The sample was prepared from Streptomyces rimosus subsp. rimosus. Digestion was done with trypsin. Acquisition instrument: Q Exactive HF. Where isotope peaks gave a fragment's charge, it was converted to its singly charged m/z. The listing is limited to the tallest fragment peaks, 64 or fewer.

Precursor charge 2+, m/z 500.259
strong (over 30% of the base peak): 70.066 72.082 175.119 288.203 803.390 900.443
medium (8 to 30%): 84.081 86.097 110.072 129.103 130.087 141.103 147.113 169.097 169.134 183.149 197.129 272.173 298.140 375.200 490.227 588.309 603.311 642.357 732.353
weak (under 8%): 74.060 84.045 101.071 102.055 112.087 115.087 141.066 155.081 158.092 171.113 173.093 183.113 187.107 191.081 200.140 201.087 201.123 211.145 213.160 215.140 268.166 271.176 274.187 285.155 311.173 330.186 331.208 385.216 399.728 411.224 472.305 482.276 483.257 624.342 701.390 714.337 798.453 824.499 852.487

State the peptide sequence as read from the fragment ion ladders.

At charge 2+, a precursor m/z of 500.259 gives a neutral mass of 998.503 Da.

With water plus a proton (19.018) as the starting point, the y ladder from the C-terminus reads:
y1 175.119: +156.101 = R
y3 375.200: +200.081 = possibly A + E
y4 490.227: +115.027 = D
y5 603.311: +113.084 = L/I
y6 732.353: +129.042 = E
y7 803.390: +71.037 = A
y8 900.443: +97.053 = P
The whole peptide (MH+) lies 99.07 above the last y ion, matching V

b ladder from the N-terminus, baseline proton = 1.007:
b2 197.129: +196.122 = possibly P + V
b3 268.166: +71.037 = A

Result: VPAELD{200.081}R, incomplete where a mass is shown. Each L may be isoleucine.

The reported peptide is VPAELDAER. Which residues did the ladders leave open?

200.081 Da is AE, whose residues add up to 200.080.
The peptide's calculated mass is 998.503 Da.

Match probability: 0.99
Fragment annotation:
imm(P)	70.066
imm(V)	72.082
imm(E-H2O)	84.045
imm(L/I)	86.097
imm(E)	102.055
imm(R-NH3)	112.087
internal PA-CO	141.103
y_1-NH3	158.092
internal PA	169.097
a_2	169.134
internal AE-CO	173.093
y_1	175.119
b_2	197.129
internal AE	201.087
b_3	268.166
internal PAE	298.140
y_3	375.200
internal PAEL	411.224
y_4	490.227
y_5	603.311
y_6-H2O	714.337
y_6	732.353
y_7	803.390
y_8	900.443